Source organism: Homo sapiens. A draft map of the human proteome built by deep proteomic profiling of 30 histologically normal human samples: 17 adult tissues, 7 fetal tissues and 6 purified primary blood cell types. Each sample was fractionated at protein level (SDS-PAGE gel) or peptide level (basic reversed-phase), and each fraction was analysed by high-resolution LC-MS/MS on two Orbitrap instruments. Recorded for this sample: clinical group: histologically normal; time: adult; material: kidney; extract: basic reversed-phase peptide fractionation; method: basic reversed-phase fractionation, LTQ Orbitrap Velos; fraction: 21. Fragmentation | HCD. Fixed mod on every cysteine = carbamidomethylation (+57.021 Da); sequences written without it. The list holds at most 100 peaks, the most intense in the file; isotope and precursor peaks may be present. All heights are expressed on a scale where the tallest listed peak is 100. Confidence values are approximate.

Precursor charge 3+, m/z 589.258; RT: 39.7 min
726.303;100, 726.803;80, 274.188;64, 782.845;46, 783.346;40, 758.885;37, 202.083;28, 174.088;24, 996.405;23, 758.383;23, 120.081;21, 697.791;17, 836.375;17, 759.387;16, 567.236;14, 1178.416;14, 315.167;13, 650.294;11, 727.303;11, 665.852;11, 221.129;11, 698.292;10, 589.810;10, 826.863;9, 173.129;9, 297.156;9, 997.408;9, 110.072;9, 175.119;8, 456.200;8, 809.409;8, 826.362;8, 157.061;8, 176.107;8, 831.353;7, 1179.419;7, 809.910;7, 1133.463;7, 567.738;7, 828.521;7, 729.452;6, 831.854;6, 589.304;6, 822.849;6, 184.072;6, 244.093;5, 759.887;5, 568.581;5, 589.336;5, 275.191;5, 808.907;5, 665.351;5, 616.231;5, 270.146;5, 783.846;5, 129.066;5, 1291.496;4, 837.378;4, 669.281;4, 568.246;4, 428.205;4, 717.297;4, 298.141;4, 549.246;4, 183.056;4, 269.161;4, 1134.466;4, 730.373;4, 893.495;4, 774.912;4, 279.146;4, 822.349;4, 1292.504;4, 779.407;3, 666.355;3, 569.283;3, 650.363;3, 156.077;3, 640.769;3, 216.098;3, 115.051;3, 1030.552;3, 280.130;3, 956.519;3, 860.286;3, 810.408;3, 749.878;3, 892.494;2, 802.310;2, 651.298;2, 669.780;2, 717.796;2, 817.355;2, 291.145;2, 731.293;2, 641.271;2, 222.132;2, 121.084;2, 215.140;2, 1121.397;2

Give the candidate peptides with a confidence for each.
NSLGGGFHCWTCDVR [99%]

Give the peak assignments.
y12++ 726.30 | y12++ iso1 726.80 | y2 274.19 | y13++ 782.85 | y13++ iso1 783.35 | b2 202.08 | a2 174.09 | y7 996.41 | imm. F 120.08 | y11++ 697.79 | y6 836.38 | y8++ 567.24 | b3 315.17 | y5 650.29 | y12++ iso2 727.30 | y11++ iso1 698.29 | y14++ iso1 826.86 | b3-H2O 297.16 | y7 iso1 997.41 | imm. H 110.07 | y1 175.12 | y14++ 826.36 | y8 1133.46 | y8++ iso1 567.74 | b2-H2O 184.07 | y2 iso1 275.19 | y13++ iso2 783.85 | y6 iso1 837.38 | y10++ 669.28 | y12-H2O++ 717.30 | b3-NH3 298.14 | y4 549.25 | y8 iso1 1134.47 | y9++ 640.77 | int. GG 115.05 | y5 iso1 651.30 | y10++ iso1 669.78 | y12-H2O++ iso1 717.80 | y14-H2O++ 817.36 | y9++ iso1 641.27 | imm. F iso1 121.08

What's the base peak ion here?
The peak at m/z 726.303 is assigned to y12++, which represents the last 12 residues (GGGFHCWTCDVR), charge 2+.